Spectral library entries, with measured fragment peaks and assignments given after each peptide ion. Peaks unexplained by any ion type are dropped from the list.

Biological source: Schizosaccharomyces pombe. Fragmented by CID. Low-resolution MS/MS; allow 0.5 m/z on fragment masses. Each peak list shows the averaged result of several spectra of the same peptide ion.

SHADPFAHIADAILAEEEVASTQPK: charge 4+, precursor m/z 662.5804
(244.2 10) (y2)
(372.3 14) (y3)
(411.2 6) (b4)
(473.3 13) (y4)
(474.4 3) (y4+i)
(524.3 16) (b10(2+))
(542.3 3) (y5-H2O)
(560.3 34) (y5)
(561.4 8) (y5+i)
(597.2 8) (b17(3+))
(617.4 9) (b12(2+))
(631.3 27) (y6)
(640.2 21) (b18(3+))
(651.5 5) (y12(2+))
(673.3 58) (b19(3+))
(674.0 21) (b13(2+))
(696.9 100) (b20(3+))
(730.5 36) (y7 or b14(2+))
(759.5 11) (b22(3+))
(766.1 32) (b15(2+))
(802.2 47) (b23(3+))
(830.7 25) (b16(2+))
(859.5 5) (y8)
(895.2 10) (b17(2+))
(959.7 34) (b18(2+))
(1009.3 10) (b19(2+))
(1044.8 9) (b20(2+))
(1088.1 4) (b21(2+))
Est. probability: 0.99

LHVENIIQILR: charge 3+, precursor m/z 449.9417
(265.3 6) (y4(2+))
(288.3 7) (y2)
(321.8 13) (y5(2+))
(353.6 9) (b6(2+))
(401.5 17) (b7-H2O(2+) or y3)
(410.2 56) (b7(2+))
(529.4 100) (y4)
(530.6 18) (y4+i)
(587.5 3) (b10(2+))
(593.3 5) (b5)
(594.4 2) (b5+i)
(642.5 12) (y5)
(643.4 1) (y5+i)
(706.4 59) (b6)
(707.4 9) (b6+i)
(819.5 6) (b7)
(820.4 1) (b7+i)
Est. probability: 0.99

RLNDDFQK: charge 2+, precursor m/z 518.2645
(253.2 2) (b2-NH3)
(275.2 3) (y2)
(384.4 8) (b3)
(385.4 2) (b3+i)
(422.2 35) (y3)
(423.4 6) (y3+i)
(482.4 16) (b4-NH3)
(483.4 5) (b4-NH3+i)
(537.3 33) (y4)
(538.2 9) (y4+i)
(596.3 3) (b5-H2O)
(597.3 8) (b5-NH3)
(598.3 2) (b5-NH3+i)
(614.3 100) (b5)
(615.4 21) (b5+i)
(744.4 2) (b6-NH3)
(761.5 27) (b6)
(872.4 4) (b7-NH3)
(873.3 3) (b7-NH3+i)
(889.3 36) (b7)
Est. probability: 0.99

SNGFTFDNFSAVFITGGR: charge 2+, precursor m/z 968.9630
(390.4 21) (y4)
(503.4 24) (y5)
(650.3 100) (y6)
(749.4 22) (y7)
(750.5 11) (y7+i)
(752.1 5) (b7-NH3)
(820.7 12) (y8)
(865.3 7) (b8-H2O)
(890.4 8) (y9-NH3)
(907.5 38) (y9)
(1013.3 12) (b9-NH3)
(1030.4 12) (b9)
(1054.6 17) (y10)
(1168.5 19) (y11)
(1171.6 10) (b11-NH3)
(1270.5 28) (b12-NH3)
(1271.4 4) (b12-NH3+i)
(1283.6 17) (y12)
(1284.7 15) (y12+i)
(1287.7 22) (b12)
(1288.6 17) (b12+i)
(1430.8 6) (y13)
(1529.8 6) (b14-H2O)
(1531.7 17) (y14)
(1532.7 15) (y14+i)
Est. probability: 0.99

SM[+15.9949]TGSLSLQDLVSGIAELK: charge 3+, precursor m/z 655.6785
(371.3 18) (y3-H2O)
(389.4 49) (y3)
(408.8 15) (y8(2+))
(460.2 43) (y4)
(556.4 12) (y5-NH3)
(573.5 17) (y5)
(575.5 53) (b11(2+))
(593.2 13) (b6)
(616.0 41) (b12-H2O(2+))
(625.0 98) (b12(2+))
(630.5 100) (y6)
(631.5 30) (y6+i)
(643.8 34) (y12(2+))
(688.1 37) (b14-H2O(2+))
(717.5 91) (y7)
(718.6 32) (y7+i)
(743.5 14) (y14(2+))
(753.5 52) (b15(2+))
(780.1 37) (b16-H2O(2+))
(793.5 16) (b8)
(816.5 37) (y8)
(817.5 16) (y8+i)
(921.5 17) (b9)
(929.5 13) (y9)
(1392.7 10) (b14)
Est. probability: 0.99